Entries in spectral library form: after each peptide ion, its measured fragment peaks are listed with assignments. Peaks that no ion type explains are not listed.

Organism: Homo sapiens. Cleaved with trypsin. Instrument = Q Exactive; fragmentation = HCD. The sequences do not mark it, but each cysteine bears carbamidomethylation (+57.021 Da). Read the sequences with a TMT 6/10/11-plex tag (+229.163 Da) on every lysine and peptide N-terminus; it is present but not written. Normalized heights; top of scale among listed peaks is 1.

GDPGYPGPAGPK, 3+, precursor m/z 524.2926
{873.434, 0.18} b7
{852.506, 0.04} y7
{816.410, 0.02} b6
{755.461, 0.23} y6
{719.356, 0.58} b5
{698.439, 0.15} y5
{691.361, 0.83} a5
{601.387, 0.48} y4
{556.293, 0.79} b4
{530.351, 0.96} y3
{528.299, 0.10} a4
{499.274, 0.03} b3
{473.329, 0.65} y2
{426.763, 0.07} y7 2+
{402.218, 0.96} b2
{380.194, 0.07} internal PGPAG
{378.238, 0.02} y6 2+
{376.276, 0.35} y1
{349.724, 0.27} y5 2+
{323.170, 0.12} internal PGPA
{287.193, 0.04} b1
{283.140, 0.06} internal GPAG
{265.679, 0.02} y3 2+
{252.134, 0.14} internal PGP
{237.168, 0.03} y2 2+
{230.170, 1.00} intact tag
{226.118, 0.13} internal GPA
{169.097, 0.16} internal PA
{155.081, 0.45} internal PG
{141.102, 0.27} internal PA-CO
{136.076, 0.54} imm(Y)
Posterior probability: 99%

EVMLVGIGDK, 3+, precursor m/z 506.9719
{858.498, 0.31} b6
{817.492, 0.04} y6
{801.468, 0.11} b5
{718.431, 0.24} y5
{702.407, 0.79} b4
{674.408, 0.49} a4
{661.404, 0.08} y4
{589.324, 1.00} b3
{548.326, 0.96} y3
{491.306, 0.20} y2
{458.284, 0.47} b2
{430.286, 0.10} a2
{376.277, 0.60} y1
{359.213, 0.20} b1
{331.215, 0.02} a1
{230.171, 0.36} intact tag
{171.113, 0.05} internal GI
{143.118, 0.28} internal GI-CO
{104.053, 0.04} imm(M)
{102.055, 0.04} imm(E)
Posterior probability: 99%